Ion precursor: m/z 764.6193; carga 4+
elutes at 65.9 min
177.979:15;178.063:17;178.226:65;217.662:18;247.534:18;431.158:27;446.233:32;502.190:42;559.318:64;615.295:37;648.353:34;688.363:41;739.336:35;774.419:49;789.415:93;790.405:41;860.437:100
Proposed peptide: QFGDAIYNFQSM[Oxidation]QHQIATVATEIEAAR - weak
Fragment ions: 431.16 (b4-NH3) | 446.23 (y4) | 502.19 (b5-NH3) | 559.32 (y5) | 688.36 (y6) | 789.42 (y7) | 860.44 (y8)

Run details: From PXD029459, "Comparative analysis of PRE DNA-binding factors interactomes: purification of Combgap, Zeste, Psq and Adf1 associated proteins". The material is from Drosophila melanogaster. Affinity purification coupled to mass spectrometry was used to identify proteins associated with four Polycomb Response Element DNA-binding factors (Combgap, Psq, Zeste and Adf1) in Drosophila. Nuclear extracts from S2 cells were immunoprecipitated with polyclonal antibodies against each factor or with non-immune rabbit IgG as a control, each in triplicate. Experimental condition: strain: S2 cells; material: nuclear extract; extract: immunoprecipitation eluate. Enzymatic digestion was performed using trypsin. Instrument for these spectra: Orbitrap Fusion Lumos.